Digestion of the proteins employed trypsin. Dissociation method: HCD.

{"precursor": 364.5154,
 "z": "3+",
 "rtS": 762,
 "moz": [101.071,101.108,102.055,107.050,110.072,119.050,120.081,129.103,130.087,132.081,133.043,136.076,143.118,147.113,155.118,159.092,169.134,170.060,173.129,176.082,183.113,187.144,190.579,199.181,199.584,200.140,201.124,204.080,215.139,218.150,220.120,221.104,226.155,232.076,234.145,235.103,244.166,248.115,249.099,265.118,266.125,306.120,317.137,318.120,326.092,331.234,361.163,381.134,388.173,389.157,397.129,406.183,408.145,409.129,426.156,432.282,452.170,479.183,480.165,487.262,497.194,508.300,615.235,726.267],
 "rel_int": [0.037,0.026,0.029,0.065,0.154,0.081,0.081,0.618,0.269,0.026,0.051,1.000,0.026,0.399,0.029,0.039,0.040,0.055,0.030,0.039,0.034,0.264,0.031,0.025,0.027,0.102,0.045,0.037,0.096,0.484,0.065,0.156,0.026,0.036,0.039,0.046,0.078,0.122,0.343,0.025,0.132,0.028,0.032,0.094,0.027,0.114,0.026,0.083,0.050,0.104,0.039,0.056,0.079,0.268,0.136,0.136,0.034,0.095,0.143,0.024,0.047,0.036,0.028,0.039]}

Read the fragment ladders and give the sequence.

The precursor at m/z 364.5154 with charge 3+ has a neutral mass of 1090.524 Da.

Here is the y series, read from the C-terminus and starting from water plus a proton (19.018):
y1 147.113: +128.095 = K
y2 218.150: +71.037 = A
y3 331.234: +113.084 = L/I
y4 432.282: +101.048 = T
Difference between MH+ and the last y ion: 659.25 = residues not identified by this step

b ladder from the N-terminus, baseline proton = 1.007:
b2 266.125: +265.118 = possibly H + Q
b3 426.156: +160.031 = C(+57.02)
b4 497.194: +71.038 = A

Across the two ladders, b 497.194 to the complement of y 432.282: 163.06 = Y

The steps fix {265.118}C(cam)AYTLAK, where a mass stands for residues that they leave open. Each L may be isoleucine.

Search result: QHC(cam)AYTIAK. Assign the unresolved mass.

The gap of 265.118 is QH, calculated 265.117.
Calculated mass 1090.523 Da; observed 1090.524 Da.

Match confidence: almost certain
Assignments: 101.071 a1, 101.108 imm(K), 110.072 imm(H), 129.103 y1-H2O, 130.087 y1-NH3, 133.043 imm(C(cam)), 136.076 imm(Y), 147.113 y1, 187.144 internal TI-CO, 200.140 y2-H2O, 201.124 y2-NH3, 204.080 internal C(cam)A-CO, 215.139 internal TI, 218.150 y2, 232.076 internal C(cam)A, 248.115 b2-H2O, 249.099 b4 2+, 265.118 internal YT, 266.125 b2, 331.234 y3, 408.145 b3-H2O, 409.129 b3-NH3, 426.156 b3, 432.282 y4, 479.183 b4-H2O, 480.165 b4-NH3, 497.194 b4